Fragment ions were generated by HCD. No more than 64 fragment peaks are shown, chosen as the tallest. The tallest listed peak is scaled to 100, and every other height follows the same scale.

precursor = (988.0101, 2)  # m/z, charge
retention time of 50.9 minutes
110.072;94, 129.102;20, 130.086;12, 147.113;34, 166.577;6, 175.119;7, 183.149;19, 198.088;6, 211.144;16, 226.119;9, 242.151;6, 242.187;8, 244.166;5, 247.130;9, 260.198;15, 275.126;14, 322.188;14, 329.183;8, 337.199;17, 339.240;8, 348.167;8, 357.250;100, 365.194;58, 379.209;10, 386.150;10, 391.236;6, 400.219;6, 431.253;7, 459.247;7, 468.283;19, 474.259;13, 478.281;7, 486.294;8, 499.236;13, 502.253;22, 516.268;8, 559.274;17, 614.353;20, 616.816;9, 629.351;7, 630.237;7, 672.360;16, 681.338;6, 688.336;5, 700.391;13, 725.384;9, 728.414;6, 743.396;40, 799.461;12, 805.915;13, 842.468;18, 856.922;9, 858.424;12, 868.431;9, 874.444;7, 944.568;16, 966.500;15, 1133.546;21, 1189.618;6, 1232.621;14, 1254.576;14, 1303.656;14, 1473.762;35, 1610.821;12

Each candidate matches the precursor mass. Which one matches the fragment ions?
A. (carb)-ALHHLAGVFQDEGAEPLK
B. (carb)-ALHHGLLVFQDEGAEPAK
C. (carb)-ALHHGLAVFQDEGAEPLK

C fits best.

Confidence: 0.99
Interpreted peaks: immonium H at 110.072; y1-H2O at 129.102; y1-NH3 at 130.086; y1 at 147.113; int. PL-CO at 183.149; int. PL at 211.144; int. GLA at 242.151; y2-H2O at 242.187; int. HH-CO at 247.130; y2 at 260.198; int. HH at 275.126; a3 at 337.199; y3-H2O at 339.240; y3 at 357.250; b3 at 365.194; int. HGLA at 379.209; y4-H2O at 468.283; a4 at 474.259; y4 at 486.294; b4 at 502.253; b5 at 559.274; y6 at 614.353; b11++ at 616.816; b6 at 672.360; b12++ at 681.338; b7-H2O at 725.384; b7 at 743.396; y15++ at 805.915; b8 at 842.468; y8 at 858.424; y16++ at 874.444; y10 at 1133.546; b11 at 1232.621; y12 at 1303.656; y14 at 1473.762; y15 at 1610.821